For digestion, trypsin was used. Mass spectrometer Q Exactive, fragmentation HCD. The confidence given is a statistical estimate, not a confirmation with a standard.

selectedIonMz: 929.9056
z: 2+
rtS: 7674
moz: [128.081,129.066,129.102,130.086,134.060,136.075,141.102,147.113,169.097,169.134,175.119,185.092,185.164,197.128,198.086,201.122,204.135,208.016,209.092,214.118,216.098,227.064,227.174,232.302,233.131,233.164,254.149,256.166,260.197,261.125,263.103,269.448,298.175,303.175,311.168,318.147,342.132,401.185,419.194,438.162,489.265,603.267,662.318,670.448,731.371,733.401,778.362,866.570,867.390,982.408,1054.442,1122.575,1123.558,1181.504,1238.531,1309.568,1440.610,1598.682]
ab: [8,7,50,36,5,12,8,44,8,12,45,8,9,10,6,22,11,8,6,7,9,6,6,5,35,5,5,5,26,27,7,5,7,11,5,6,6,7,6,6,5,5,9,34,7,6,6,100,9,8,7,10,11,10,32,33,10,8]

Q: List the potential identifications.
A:
1. M[Oxidation]LGTMAGGAADC[Carbamidomethyl]AFWQR - 99%

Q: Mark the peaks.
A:
* 175.119 = y1
* 233.131 = a2
* 1309.568 = y12
* 1238.531 = y11
* 261.125 = b2
* 303.175 = y2
* 1440.610 = y13
* 197.128 = b2-CH4SO
* 1181.504 = y10
* 867.390 = y6
* 982.408 = y7
* 1598.682 = y15
* 401.185 = b4-H2O
* 318.147 = b3
* 419.194 = b4
* 603.267 = b6-H2O
* 254.149 = b3-CH4SO

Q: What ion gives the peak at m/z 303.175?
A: The identity of the m/z 303.175 peak is y2: the last 2 residues (QR), charge 1+.

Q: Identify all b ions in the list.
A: b2, b3 and b4.

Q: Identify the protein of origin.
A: Proteasome subunit beta type-5 (PSMB5, A0A674GR65), residues 192 to 208 (shared; other genes: 7).